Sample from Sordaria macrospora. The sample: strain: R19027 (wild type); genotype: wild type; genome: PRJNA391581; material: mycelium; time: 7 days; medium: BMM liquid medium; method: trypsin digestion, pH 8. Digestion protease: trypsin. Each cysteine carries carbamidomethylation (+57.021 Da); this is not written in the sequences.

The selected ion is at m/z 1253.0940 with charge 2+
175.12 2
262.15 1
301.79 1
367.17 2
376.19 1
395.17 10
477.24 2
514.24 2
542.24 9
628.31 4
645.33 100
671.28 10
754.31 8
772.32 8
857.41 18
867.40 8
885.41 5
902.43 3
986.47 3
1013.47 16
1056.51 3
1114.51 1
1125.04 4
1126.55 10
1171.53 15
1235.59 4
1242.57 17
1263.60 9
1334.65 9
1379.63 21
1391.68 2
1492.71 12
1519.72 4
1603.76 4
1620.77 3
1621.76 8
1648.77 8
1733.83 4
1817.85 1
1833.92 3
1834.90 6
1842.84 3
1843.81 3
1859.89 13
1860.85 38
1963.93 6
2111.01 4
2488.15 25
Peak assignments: {"175.12": "y1", "262.15": "y2", "367.17": "a3", "376.19": "y3", "395.17": "b3", "477.24": "y4", "514.24": "a4", "542.24": "b4", "628.31": "y6-NH3", "645.33": "y6", "671.28": "b5", "754.31": "b6-H2O", "772.32": "b6", "857.41": "y8", "867.40": "b7-H2O", "885.41": "b7", "1013.47": "b8", "1114.51": "y10", "1126.55": "b9", "1171.53": "y11", "1242.57": "y12", "1263.60": "b10", "1334.65": "b11", "1379.63": "y13", "1391.68": "b12", "1492.71": "y14", "1519.72": "b13", "1603.76": "y15-NH3", "1620.77": "y15", "1648.77": "b14", "1733.83": "y16", "1817.85": "y17-NH3", "1834.90": "y17", "1842.84": "b16-H2O", "1843.81": "b16-NH3", "1860.85": "b16", "1963.93": "y18", "2111.01": "y19"}
Sequence: [+42.0106]-SQHFETLQLHAGQEPDPATNSR
Est. probability: 99%
Theoretical neutral mass: 2504.1680 Da; Mass error: +2.2 ppm; Matched intensity: 85%; Cleavages seen: 17 of 21; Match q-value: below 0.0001; Source protein: O-acetylhomoserine aminocarboxypropyltransferase (SMACR_02379, A0A8S8ZSU4); Residues: 2-23; Protein's organism: Sordaria macrospora; Measured neutral mass: 2504.173 Da; Stretches of unproven order: S1-H3, P15-D16, P17-A18